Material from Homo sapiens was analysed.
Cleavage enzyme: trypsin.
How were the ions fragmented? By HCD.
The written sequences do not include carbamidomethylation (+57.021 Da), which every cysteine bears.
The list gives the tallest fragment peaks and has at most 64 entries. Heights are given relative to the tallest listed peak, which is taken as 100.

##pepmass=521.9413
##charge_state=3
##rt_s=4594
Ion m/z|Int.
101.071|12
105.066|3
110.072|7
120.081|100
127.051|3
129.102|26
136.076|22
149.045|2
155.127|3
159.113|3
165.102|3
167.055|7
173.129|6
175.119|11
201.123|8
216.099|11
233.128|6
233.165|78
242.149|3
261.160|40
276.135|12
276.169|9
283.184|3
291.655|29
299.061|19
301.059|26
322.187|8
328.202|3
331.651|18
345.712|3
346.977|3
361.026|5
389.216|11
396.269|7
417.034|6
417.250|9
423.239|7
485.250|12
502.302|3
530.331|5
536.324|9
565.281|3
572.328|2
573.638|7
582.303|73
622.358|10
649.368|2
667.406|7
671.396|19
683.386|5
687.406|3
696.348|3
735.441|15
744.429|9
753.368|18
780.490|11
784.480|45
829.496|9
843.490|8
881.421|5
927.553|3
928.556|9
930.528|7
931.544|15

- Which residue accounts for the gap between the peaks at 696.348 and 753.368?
  gap=57.020; residue=glycine (G); residue mass=57.021

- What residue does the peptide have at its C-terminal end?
  R, that is, arginine.

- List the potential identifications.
    FKFIFQGNPYFR [0.99]

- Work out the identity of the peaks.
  {"immonium F": 120.081, "y4": 582.303, "y4(2+)": 291.655, "immonium Y": 136.076, "y6": 753.368, "immonium Q": 101.071, "y3": 485.250, "y1": 175.119, "int. IFQ": 389.216, "b4": 536.324, "b2": 276.169, "y2": 322.187, "b3": 423.239, "b5": 683.386, "y7": 881.421, "y4-NH3": 565.281, "y5": 696.348}